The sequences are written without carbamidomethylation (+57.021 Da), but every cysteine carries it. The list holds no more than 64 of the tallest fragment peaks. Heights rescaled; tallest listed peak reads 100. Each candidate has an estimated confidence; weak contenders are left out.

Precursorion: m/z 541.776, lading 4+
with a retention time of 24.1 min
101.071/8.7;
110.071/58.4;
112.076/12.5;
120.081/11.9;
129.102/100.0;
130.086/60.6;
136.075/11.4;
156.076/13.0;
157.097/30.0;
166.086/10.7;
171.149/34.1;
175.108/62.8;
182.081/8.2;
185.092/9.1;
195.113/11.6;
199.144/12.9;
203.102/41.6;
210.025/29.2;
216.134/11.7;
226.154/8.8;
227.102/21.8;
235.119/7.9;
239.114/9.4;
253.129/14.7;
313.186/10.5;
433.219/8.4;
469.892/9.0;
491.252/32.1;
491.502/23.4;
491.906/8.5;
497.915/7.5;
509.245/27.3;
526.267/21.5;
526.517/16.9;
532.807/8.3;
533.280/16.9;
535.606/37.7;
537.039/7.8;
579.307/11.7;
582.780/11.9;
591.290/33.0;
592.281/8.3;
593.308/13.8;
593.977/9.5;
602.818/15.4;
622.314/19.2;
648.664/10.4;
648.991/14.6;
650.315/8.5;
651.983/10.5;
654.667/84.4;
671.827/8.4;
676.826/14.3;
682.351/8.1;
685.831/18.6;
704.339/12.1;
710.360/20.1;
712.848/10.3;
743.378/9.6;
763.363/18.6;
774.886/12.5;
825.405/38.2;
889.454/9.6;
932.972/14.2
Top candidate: TTPSKTEGSAGQAEAKRKMW 0.90
Mods: none
Share of listed intensity explained: 35%
Bond coverage: 8 of 19
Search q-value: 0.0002
Order not shown by the fragments: G8-A10, Q12-W20
Annotation: y10²⁺ = 602.818; y13²⁺ = 710.360; y14²⁺ = 774.886; y15²⁺ = 825.405; y16²⁺ = 889.454; y16³⁺ = 593.308; y17²⁺ = 932.972; y17³⁺ = 622.314; y18³⁺ = 654.667; y18⁴⁺ = 491.252; b2 = 203.102; b11²⁺ = 509.245; b2-H2O = 185.092; a2 = 175.108; internal PSK = 313.186; immonium Q = 101.071; y18⁴⁺+i = 491.502

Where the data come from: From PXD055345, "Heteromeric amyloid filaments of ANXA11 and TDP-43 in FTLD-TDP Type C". Sample: Homo sapiens. Recorded for this sample: material: prefrontal cortex, sarkosyl-insoluble filament extract; clinical group: FTLD-TDP type C; extract: sarkosyl-insoluble, chymotrypsin digest; fraction: 2. Protease used: chymotrypsin. These are HCD spectra acquired on Q Exactive Plus.